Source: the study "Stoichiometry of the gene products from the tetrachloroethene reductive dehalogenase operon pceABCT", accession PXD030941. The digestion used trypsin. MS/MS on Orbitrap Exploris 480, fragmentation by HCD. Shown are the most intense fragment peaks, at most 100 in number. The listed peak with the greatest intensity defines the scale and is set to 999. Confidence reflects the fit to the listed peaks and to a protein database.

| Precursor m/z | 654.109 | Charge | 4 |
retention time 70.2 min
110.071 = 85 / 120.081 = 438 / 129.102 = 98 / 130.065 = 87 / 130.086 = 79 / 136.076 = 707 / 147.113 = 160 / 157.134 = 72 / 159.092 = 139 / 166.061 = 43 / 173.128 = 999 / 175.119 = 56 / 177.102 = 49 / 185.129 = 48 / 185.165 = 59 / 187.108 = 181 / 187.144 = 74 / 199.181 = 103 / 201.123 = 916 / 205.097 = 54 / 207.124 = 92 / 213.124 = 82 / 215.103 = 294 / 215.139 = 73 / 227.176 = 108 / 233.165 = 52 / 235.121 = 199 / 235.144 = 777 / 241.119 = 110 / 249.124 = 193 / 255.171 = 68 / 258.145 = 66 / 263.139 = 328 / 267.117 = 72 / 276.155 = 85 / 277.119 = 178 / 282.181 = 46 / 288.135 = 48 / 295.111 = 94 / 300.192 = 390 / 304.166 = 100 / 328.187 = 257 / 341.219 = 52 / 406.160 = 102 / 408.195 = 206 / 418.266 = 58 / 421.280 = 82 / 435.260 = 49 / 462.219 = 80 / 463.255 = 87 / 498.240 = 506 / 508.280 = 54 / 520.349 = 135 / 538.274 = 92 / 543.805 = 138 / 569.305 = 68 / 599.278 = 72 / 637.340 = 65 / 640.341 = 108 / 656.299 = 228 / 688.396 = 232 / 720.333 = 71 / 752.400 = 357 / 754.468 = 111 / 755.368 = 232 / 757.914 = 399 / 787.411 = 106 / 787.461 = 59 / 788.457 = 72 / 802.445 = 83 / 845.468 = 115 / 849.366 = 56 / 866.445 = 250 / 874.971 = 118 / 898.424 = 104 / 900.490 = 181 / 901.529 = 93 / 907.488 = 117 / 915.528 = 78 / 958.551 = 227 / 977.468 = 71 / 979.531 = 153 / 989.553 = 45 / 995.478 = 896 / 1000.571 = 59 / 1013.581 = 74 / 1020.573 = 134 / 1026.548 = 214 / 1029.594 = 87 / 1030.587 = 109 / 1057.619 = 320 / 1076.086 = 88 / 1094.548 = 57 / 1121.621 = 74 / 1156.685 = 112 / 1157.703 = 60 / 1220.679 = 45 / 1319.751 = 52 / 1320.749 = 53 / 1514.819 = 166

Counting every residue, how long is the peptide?
24 residues.

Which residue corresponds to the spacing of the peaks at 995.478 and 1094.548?
The step is 99.070; valine (V) has residue mass 99.068 and matches it.

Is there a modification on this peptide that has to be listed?
Yes, report methylation on E17.

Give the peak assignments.
147.113 y1 +K; 276.155 y2 +E; 462.219 y4 +GE; 599.278 y5 +H; 656.299 y6 +G; 755.368 y7 +V; 898.424 y8 +E[Methyl]; 995.478 y9 +P; 498.240 y9++; 1094.548 y10 +V; 1514.819 y14; 757.914 y14++; 874.971 y16++ +PH; 1026.548 y19++ +GFV; 1076.086 y20++ +V; 201.123 b2 +SL; 300.192 b3 +V; 463.255 b4 +Y; 129.102 y1-H2O; 130.086 y1-NH3; 258.145 y2-H2O; 977.468 y9-H2O; 282.181 b3-H2O; 173.128 a2; 435.260 a4; 177.102 internal GF-CO; 199.181 internal IL-CO; 205.097 internal GF; 207.124 internal PH-CO; 213.124 internal PE[Methyl]-CO; 227.176 internal IL; 235.121 internal PH; 235.144 internal VY-CO; 241.119 internal PE[Methyl]; 263.139 internal VY; 304.166 internal VGF; 421.280 internal PPIL; 520.349 internal PPILV; 110.071 imm H; 120.081 imm F; 136.076 imm Y

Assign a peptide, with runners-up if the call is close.
1. SLVYVGFVPHPPILVPE[Methyl]VGHGEEK (90%)

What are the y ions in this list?
y1, y2, y4, y5, y6, y7, y8, y9, y10, y14, y16, y19 and y20.

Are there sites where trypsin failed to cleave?
Zero missed sites.